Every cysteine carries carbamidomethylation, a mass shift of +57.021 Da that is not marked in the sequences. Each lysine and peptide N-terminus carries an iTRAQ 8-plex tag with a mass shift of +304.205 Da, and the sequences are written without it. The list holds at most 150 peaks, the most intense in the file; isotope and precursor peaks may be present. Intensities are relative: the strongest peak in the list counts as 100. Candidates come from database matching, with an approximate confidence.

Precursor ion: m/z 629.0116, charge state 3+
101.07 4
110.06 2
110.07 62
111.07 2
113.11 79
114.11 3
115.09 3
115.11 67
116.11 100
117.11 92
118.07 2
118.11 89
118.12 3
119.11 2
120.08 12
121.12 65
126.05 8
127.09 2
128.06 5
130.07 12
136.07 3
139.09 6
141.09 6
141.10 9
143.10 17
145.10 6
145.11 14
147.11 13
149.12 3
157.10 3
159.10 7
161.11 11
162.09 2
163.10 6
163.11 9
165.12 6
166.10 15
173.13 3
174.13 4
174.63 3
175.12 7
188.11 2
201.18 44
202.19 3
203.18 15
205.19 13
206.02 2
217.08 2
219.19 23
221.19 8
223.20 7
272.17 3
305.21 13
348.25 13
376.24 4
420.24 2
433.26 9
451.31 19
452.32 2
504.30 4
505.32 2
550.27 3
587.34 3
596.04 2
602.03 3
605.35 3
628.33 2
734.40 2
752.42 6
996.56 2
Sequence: QATFHSEESIK
How sure: very high
PTMs: only the fixed ones | Elemental formula: C69[13C]14H133N21[15N]2O26 | Error: -3.9 ppm | Observed mass: 1884.013 Da
Peak labels:
* 101.07 = immonium Q
* 110.07 = immonium H
* 111.07 = immonium H isotope
* 113.11 = reporter ion
* 114.11 = reporter ion
* 115.11 = reporter ion
* 116.11 = reporter ion
* 117.11 = reporter ion
* 118.11 = reporter ion
* 118.12 = reporter ion
* 119.11 = reporter ion
* 121.12 = reporter ion
* 305.21 = tag ion
* 433.26 = b1
* 451.31 = y1
* 452.32 = y1 isotope
* 504.30 = b2
* 587.34 = b3-H2O
* 605.35 = b3
* 734.40 = b4-H2O
* 752.42 = b4
* 996.56 = y6

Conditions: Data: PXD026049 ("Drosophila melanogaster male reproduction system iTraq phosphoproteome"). Sample organism: Drosophila melanogaster. The study asks how Wolbachia (wMel) infection changes the phosphoproteome of the male reproductive system of Drosophila melanogaster, in relation to spermatogenesis. Male reproductive systems from Wolbachia-infected flies and uninfected (Wolbachia-free) flies were compared in three biological replicates each using iTRAQ labelling and phosphopeptide enrichment. Recorded for this sample: material: male reproductive system (testis, accessory gland, ejaculatory duct, ejaculatory bulb); extract: TiO2 phosphopeptide enrichment; mixed conditions: Wolbachia wMel-infected and uninfected males, 3 replicates each. Cleaved with trypsin. The instrument in this experiment was Q Exactive HF; ions were fragmented by HCD.